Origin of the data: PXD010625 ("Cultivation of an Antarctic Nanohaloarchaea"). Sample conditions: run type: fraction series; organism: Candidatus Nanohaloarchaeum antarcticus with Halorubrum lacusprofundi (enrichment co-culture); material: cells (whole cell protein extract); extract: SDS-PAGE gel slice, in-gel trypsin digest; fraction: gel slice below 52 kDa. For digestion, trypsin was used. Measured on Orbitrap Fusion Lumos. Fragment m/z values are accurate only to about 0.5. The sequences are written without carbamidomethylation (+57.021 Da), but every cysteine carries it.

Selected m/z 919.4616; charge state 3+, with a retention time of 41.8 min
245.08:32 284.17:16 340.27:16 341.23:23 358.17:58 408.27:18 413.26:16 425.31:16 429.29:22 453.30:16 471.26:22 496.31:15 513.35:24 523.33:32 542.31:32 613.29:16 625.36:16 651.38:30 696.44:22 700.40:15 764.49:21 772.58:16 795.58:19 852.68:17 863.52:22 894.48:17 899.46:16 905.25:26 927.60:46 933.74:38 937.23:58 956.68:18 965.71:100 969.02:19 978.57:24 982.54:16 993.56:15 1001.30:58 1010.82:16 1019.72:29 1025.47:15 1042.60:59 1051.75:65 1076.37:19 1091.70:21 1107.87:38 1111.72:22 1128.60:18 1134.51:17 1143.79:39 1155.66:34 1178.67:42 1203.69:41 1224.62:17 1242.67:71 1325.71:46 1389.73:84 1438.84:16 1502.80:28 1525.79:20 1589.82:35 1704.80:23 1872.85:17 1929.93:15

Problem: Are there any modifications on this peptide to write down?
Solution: Yes, the peptide is modified: oxidation on M23.

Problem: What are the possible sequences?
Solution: EDLIALTAGPADSLFSLDYLKDM(ox)NK, probability 99%

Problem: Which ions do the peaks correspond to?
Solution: 245.08 b_2 | 340.27 b_3-H2O | 341.23 b_3-NH3 | 358.17 b_3 | 408.27 y_3 | 453.30 b_4-H2O | 471.26 b_4 | 523.33 y_4 | 542.31 b_5 | 625.36 y_16 3+ | 651.38 y_5 | 764.49 y_6 | 795.58 y_13 2+ | 927.60 y_7 | 937.23 y_16 2+ | 956.68 y_17-H2O 2+ | 965.71 y_17 2+ | 1001.30 y_18 2+ | 1025.47 y_8-NH3 | 1042.60 y_8 | 1051.75 y_19 2+ | 1107.87 y_20 2+ | 1143.79 y_21 2+ | 1155.66 y_9 | 1224.62 y_10-H2O | 1242.67 y_10 | 1389.73 y_11 | 1502.80 y_12 | 1589.82 y_13 | 1704.80 y_14 | 1872.85 y_16 | 1929.93 y_17

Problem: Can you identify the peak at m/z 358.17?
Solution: The peak at m/z 358.17 is assigned to b_3, which represents the first 3 residues (EDL), charge 1+.

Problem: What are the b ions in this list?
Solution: b2, b3, b4 and b5.

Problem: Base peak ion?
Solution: The peak at m/z 965.71 belongs to y_17 2+, i.e. the last 17 residues (GPADSLFSLDYLKDMNK), charge 2+.

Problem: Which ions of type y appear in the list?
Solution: y3, y4, y5, y6, y7, y8, y9, y10, y11, y12, y13, y14, y16, y17, y18, y19, y20 and y21.